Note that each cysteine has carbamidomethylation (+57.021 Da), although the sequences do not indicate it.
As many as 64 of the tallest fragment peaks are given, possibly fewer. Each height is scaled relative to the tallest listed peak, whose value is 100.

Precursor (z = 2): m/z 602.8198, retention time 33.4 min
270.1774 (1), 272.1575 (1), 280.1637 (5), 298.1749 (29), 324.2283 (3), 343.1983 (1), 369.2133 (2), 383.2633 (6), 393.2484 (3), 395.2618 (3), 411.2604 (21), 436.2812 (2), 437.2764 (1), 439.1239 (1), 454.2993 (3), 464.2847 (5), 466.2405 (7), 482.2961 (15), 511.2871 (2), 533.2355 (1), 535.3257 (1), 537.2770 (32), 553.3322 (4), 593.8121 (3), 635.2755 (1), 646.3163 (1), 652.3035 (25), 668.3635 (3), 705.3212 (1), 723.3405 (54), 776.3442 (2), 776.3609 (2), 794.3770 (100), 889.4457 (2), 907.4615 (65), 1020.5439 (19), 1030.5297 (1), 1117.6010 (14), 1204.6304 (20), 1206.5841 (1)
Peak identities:
y4+ 466.2405
y5+ 537.2770
y6+ 652.3035
y7+ 723.3405
y8+ 794.3770
y9+ 907.4615
y10+ 1020.5439
y11+ 1117.6010
b3+ 298.1749
b4+ 411.2604
b5+ 482.2961
b6+ 553.3322
b7+ 668.3635
y6-NH3+ 635.2755
y8-H2O+ 776.3609
y9-H2O+ 889.4457
b3-H2O+ 280.1637
b4-H2O+ 393.2484
b5-H2O+ 464.2847
b6-H2O+ 535.3257
a3+ 270.1774
a4+ 383.2633
a5+ 454.2993
precursor-H2O++ 593.8121
precursor+ 1204.6304
internal PIL 324.2283
internal PILA 395.2618
First choice: SPILAADAGFSR
Reliability: 0.99
Modifications: none; Molecular formula: C53H85N15O17; Mass error: +0.2 ppm; Intensity explained: 96%; Source protein: Protein translocase subunit SecD (secD, A0A0H3C9Q4); Residues: 454-465; Observed mass: 1203.625 Da

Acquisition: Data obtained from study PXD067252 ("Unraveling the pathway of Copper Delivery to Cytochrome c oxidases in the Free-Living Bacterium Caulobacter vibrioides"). Biological source: Caulobacter vibrioides NA1000. Conditions of this sample: strain: NA1000; material: whole cells. Digestion was done with trypsin. These spectra were measured on timsTOF Pro.